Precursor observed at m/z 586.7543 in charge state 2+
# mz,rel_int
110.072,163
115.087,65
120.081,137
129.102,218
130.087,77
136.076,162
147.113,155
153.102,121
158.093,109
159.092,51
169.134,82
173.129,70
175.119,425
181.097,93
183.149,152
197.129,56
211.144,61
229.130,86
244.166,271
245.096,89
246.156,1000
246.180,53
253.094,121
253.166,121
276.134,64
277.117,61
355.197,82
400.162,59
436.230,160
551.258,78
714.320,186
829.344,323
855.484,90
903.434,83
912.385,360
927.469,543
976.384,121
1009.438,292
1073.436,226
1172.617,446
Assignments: [(136.076, "Y immonium"), (158.093, "y1-17"), (159.092, "W immonium"), (169.134, "a2"), (175.119, "y1"), (197.129, "b2"), (229.130, "y2-17"), (245.096, "int. PM[Oxidation]"), (246.156, "y2"), (276.134, "y4^2"), (436.230, "y3"), (551.258, "y4"), (714.320, "y5"), (829.344, "y6"), (912.385, "y7-64"), (976.384, "y7"), (1009.438, "y8-64"), (1073.436, "y8")]
Candidates:
#1 VPM[Oxidation]DYDW[Trp->Kynurenin]AR, very likely
Elemental formula: C51H73N13O17S | Matched intensity: 54% | Bond coverage: 8 of 8 | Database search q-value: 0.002 | Residues whose order the peaks leave open: none

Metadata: Species in the dataset: Spodoptera frugiperda and Trichoplusia ni. Conditions of this sample: strain: Sf21; material: cells; extract: tryptic peptides, high pH reversed-phase prefractionated; method: MaxQuant Andromeda peak list, HCD FTMS. Digested with trypsin. The software merged each recognised isotope cluster into one peak at charge 1.